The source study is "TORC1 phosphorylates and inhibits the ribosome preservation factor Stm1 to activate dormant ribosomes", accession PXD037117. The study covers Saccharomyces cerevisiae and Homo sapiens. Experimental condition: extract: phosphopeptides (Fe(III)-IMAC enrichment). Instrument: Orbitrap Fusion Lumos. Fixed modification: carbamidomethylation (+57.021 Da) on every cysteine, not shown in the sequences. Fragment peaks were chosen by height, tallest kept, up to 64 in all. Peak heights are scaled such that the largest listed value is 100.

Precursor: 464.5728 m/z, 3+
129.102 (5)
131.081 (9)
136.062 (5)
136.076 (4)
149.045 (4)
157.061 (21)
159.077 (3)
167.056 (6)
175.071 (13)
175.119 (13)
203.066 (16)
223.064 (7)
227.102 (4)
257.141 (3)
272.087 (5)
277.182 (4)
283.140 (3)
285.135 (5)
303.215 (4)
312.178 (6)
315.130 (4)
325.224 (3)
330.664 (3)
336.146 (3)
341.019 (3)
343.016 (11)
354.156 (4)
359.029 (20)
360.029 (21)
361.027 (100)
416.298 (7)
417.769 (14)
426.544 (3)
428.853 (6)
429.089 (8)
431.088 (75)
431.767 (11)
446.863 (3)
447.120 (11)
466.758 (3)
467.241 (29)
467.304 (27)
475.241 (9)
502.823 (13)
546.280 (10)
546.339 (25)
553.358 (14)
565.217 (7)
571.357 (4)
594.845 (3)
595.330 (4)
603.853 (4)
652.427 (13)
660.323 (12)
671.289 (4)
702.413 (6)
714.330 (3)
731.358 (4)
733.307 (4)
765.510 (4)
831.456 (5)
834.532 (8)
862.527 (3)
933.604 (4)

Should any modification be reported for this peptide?
Yes, this peptide has phosphorylation on S6.

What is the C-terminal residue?
R, arginine.

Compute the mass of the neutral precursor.
1390.697 Da, obtained as 3 × (m/z − 1.00728).

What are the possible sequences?
SDSAVS(+79.97)IVHLKR
Estimated confidence: high, 99%

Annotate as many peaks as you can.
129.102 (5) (n/a)
131.081 (9) (n/a)
136.062 (5) (n/a)
136.076 (4) (n/a)
149.045 (4) (n/a)
157.061 (21) (n/a)
159.077 (3) (n/a)
167.056 (6) (n/a)
175.071 (13) (a2)
175.119 (13) (y1)
203.066 (16) (b2)
223.064 (7) (n/a)
227.102 (4) (n/a)
257.141 (3) (n/a)
272.087 (5) (b3-H2O)
277.182 (4) (y4^2+)
283.140 (3) (n/a)
285.135 (5) (n/a)
303.215 (4) (y2)
312.178 (6) (n/a)
315.130 (4) (n/a)
325.224 (3) (n/a)
330.664 (3) (n/a)
336.146 (3) (n/a)
341.019 (3) (n/a)
343.016 (11) (n/a)
354.156 (4) (n/a)
359.029 (20) (n/a)
360.029 (21) (n/a)
361.027 (100) (n/a)
416.298 (7) (y3)
417.769 (14) (y7-H3PO4^2+)
426.544 (3) (n/a)
428.853 (6) (n/a)
429.089 (8) (n/a)
431.088 (75) (n/a)
431.767 (11) (n/a)
446.863 (3) (n/a)
447.120 (11) (n/a)
466.758 (3) (y7^2+)
467.241 (29) (n/a)
467.304 (27) (y8-H3PO4^2+)
475.241 (9) (n/a)
502.823 (13) (y9-H3PO4^2+)
546.280 (10) (n/a)
546.339 (25) (y10-H3PO4^2+)
553.358 (14) (y4)
565.217 (7) (n/a)
571.357 (4) (n/a)
594.845 (3) (n/a)
595.330 (4) (y10^2+)
603.853 (4) (y11-H3PO4^2+)
652.427 (13) (y5)
660.323 (12) (n/a)
671.289 (4) (n/a)
702.413 (6) (n/a)
714.330 (3) (n/a)
731.358 (4) (n/a)
733.307 (4) (n/a)
765.510 (4) (y6)
831.456 (5) (n/a)
834.532 (8) (y7-H3PO4)
862.527 (3) (n/a)
933.604 (4) (y8-H3PO4)

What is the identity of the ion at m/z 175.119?
Identity of m/z 175.119: y1 - the last residue (R), charge 1+.